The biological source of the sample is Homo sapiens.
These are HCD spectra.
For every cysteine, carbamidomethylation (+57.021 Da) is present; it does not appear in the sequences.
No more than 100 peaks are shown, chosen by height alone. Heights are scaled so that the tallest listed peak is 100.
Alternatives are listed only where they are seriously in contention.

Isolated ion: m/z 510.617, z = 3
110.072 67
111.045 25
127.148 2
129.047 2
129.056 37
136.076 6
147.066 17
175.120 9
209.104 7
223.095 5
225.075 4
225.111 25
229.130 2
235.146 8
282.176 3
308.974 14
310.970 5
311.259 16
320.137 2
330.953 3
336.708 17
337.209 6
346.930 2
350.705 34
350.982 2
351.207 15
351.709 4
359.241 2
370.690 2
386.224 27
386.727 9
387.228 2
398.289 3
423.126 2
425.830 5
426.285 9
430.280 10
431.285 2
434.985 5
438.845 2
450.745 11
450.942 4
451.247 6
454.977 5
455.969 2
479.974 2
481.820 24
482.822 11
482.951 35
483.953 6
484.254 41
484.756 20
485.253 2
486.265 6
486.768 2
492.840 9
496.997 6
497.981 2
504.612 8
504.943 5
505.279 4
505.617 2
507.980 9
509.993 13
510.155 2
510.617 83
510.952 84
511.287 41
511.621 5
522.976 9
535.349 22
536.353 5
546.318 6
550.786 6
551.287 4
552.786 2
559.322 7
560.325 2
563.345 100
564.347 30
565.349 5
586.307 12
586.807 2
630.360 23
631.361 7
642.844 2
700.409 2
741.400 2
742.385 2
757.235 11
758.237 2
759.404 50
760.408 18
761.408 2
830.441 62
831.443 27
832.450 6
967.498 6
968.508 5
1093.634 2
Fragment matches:
175.120: y1 +R
359.241: y3 +LA
430.280: y4 +A
559.322: y5 +E
630.360: y6 +A
759.404: y7 +E
830.441: y8 +A
967.498: y9 +H
484.254: y9²⁺
552.786: y10²⁺ +H
426.285: b4
563.345: b5 +H
282.176: b5²⁺
700.409: b6 +H
350.705: b6²⁺
386.224: b7²⁺ +A
450.745: b8²⁺ +E
486.265: b9²⁺ +A
550.786: b10²⁺ +E
586.307: b11²⁺ +A
642.844: b12²⁺ +L
229.130: y2-NH3
741.400: y7-H2O
546.318: b5-NH3
398.289: a4
535.349: a5
504.612: p-H2O³⁺
510.617: p³⁺
209.104: int. HA
110.072: H immonium
351.207: b6²⁺ isotope
351.709: b6²⁺ 2nd isotope
386.727: b7²⁺ isotope
387.228: b7²⁺ 2nd isotope
431.285: y4 isotope
451.247: b8²⁺ isotope
484.756: y9²⁺ isotope
485.253: y9²⁺ 2nd isotope
486.768: b9²⁺ isotope
504.943: p-H2O³⁺ isotope
505.279: p-H2O³⁺ 2nd isotope
505.617: p-H2O³⁺ 3rd isotope
510.952: p³⁺ isotope
511.287: p³⁺ 2nd isotope
511.621: p³⁺ 3rd isotope
536.353: a5 isotope
551.287: b10²⁺ isotope
560.325: y5 isotope
564.347: b5 isotope
565.349: b5 2nd isotope
586.807: b11²⁺ isotope
631.361: y6 isotope
760.408: y7 isotope
761.408: y7 2nd isotope
831.443: y8 isotope
832.450: y8 2nd isotope
968.508: y9 isotope
Assignment: RVAVHHAEAEALAR (99%)
Modified residues: none; Calculated mass: 1528.8223 Da; Matched intensity: 72%; Cleavages seen: 10 of 13; Observed mass: 1528.829 Da; Order not fixed by the main ion series: R1-V4